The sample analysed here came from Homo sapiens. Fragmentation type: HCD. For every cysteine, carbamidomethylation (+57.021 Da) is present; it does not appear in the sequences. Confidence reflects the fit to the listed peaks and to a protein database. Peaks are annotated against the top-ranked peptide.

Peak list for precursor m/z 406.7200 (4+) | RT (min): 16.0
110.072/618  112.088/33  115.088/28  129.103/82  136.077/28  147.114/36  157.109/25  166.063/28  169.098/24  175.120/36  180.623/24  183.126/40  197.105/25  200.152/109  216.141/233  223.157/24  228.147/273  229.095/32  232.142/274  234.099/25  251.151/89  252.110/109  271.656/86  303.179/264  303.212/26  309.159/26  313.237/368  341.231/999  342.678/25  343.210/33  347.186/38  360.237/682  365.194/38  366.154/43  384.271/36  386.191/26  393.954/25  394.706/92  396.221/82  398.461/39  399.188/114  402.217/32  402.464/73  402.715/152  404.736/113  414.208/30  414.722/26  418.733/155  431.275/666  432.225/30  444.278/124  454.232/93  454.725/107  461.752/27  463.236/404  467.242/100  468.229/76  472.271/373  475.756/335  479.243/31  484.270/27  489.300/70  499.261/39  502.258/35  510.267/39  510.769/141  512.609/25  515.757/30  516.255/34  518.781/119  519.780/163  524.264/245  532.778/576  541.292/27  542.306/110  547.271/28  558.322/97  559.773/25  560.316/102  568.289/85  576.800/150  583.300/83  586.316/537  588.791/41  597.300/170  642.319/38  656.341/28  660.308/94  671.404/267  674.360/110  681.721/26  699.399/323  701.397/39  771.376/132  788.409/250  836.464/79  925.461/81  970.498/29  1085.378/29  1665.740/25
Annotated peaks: [(147.114, "y1"), (303.212, "y2"), (360.237, "y3"), (180.623, "y3^2+"), (431.275, "y4"), (216.141, "y4^2+"), (560.316, "y5"), (674.360, "y6"), (788.409, "y7"), (394.706, "y7^2+"), (925.461, "y8"), (463.236, "y8^2+"), (309.159, "y8^3+"), (519.780, "y9^2+"), (576.800, "y10^2+"), (642.319, "y11^2+"), (228.147, "b2"), (341.231, "b3"), (472.271, "b4"), (586.316, "b5"), (699.399, "b6"), (836.464, "b7"), (418.733, "b7^2+"), (475.756, "b8^2+"), (532.778, "b9^2+"), (597.300, "b10^2+"), (129.103, "y1-H2O"), (343.210, "y3-NH3"), (542.306, "y5-H2O"), (271.656, "y5-H2O^2+"), (771.376, "y7-NH3"), (386.191, "y7-NH3^2+"), (454.232, "y8-H2O^2+"), (454.725, "y8-NH3^2+"), (510.769, "y9-H2O^2+"), (568.289, "y10-NH3^2+"), (467.242, "b8-NH3^2+"), (524.264, "b9-NH3^2+"), (588.791, "b10-NH3^2+"), (200.152, "a2"), (313.237, "a3"), (444.278, "a4"), (558.322, "a5"), (671.404, "a6"), (402.217, "prec-H2O^4+"), (402.464, "prec-NH3^4+"), (223.157, "internal-LH-CO"), (229.095, "internal-NN"), (251.151, "internal-LH"), (252.110, "internal-HN"), (365.194, "internal-NLH"), (366.154, "internal-HNN"), (110.072, "Imm-H"), (112.088, "Imm-R-NH3")]
Putative IDs:
1. RALMNLHNNEAGRK	0.99
Calculated mass: 1622.8423 Da; Mass error: +5.3 ppm; Share of listed intensity explained: 80%; Source protein: Protein Wnt-4 (WNT4, P56705); Organism: Homo sapiens